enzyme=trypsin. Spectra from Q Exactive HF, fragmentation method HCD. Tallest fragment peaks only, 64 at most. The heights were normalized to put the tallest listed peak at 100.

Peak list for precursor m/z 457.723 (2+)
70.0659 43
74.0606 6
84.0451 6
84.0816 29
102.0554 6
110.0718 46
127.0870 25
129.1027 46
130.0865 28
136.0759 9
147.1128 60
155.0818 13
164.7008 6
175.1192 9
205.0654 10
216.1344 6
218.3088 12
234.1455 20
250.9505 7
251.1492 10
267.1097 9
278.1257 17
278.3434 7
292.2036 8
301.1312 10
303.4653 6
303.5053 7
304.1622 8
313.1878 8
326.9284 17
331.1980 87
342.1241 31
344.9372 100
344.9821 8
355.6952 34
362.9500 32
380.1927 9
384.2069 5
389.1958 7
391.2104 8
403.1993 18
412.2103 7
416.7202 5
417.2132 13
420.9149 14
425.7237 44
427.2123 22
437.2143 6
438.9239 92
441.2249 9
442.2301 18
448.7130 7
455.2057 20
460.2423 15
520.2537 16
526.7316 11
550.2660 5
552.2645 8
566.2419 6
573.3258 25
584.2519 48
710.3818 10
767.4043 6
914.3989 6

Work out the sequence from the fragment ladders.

Precursor m/z 457.723 at 2+ works out to 913.431 Da neutral mass.

The y series is read from the C-terminus and starts from water plus a proton (19.018):
y1 147.1128: +128.0950 = K
y2 234.1455: +87.0327 = S
y3 331.1980: +97.0525 = P
y4 460.2423: +129.0443 = E
y5 573.3258: +113.0835 = L/I
y6 710.3818: +137.0560 = H
y7 767.4043: +57.0225 = G
What remains between the final y ion and the whole peptide (MH+)? 147.03 = M(+15.99)

The b series is read from the N-terminus and starts from a proton (1.007):
b2 205.0654: +204.0581 = a gap that could be C + T, or G + M(+15.99)
b3 342.1241: +137.0587 = H
b4 455.2057: +113.0816 = L/I
b5 584.2519: +129.0462 = E
Subtract the last b ion from the whole peptide (MH+, less water): 312.18 = a gap (residues unknown)

The peptide in the match is M[Oxidation]GHIEPSK, at 913.433 Da by calculation. Telling L from I takes more than these masses.

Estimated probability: 99%
Labelled peaks:
P immonium	70.07
E-H2O immonium	84.05
K-NH3 immonium	84.08
E immonium	102.06
H immonium	110.07
y1-H2O+	129.10
y1-NH3+	130.09
y1+	147.11
b2+	205.07
y2-H2O+	216.13
y2+	234.15
internal HI	251.15
b3-CH4SO+	278.13
y3-H2O+	313.19
y3+	331.20
b3+	342.12
y6++	355.70
internal HIE	380.19
y7++	384.21
b4-CH4SO+	391.21
precursor-CH4SO++	425.72
a4+	427.21
internal GHIE	437.21
y4-H2O+	442.23
precursor-H2O++	448.71
b4+	455.21
y4+	460.24
b5-CH4SO+	520.25
b5-H2O+	566.24
y5+	573.33
b5+	584.25
y6+	710.38
y7+	767.40